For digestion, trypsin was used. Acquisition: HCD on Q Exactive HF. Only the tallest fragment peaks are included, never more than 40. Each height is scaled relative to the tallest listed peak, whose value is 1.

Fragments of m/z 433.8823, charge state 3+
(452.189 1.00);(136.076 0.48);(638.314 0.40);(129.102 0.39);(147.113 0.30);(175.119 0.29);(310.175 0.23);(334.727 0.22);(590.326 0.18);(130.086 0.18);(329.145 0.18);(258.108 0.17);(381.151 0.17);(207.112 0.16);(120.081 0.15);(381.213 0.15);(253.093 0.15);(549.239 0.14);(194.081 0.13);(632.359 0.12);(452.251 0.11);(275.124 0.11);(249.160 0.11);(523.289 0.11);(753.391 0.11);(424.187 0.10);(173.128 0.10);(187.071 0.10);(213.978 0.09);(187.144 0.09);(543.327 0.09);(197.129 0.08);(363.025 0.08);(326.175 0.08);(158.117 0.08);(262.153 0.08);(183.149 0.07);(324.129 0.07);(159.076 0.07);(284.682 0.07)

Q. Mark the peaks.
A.
147.113 → y1+ +K
310.175 → y2+ +Y
381.213 → y3+ +A
452.251 → y4+ +A
523.289 → y5+ +A
638.314 → y6+ +D
326.175 → y10+++
253.093 → b2+ +DH
324.129 → b3+ +A
381.151 → b4+ +G
452.189 → b5+ +A
549.239 → b6+ +P
275.124 → b6++
129.102 → y1-H2O+
130.086 → y1-NH3+
159.076 → internal DA-CO
187.071 → internal DA
258.108 → internal DAA
329.145 → internal DAAA
136.076 → immonium Y

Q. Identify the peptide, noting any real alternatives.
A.
#1 DHAGAPIDAAAYK: firm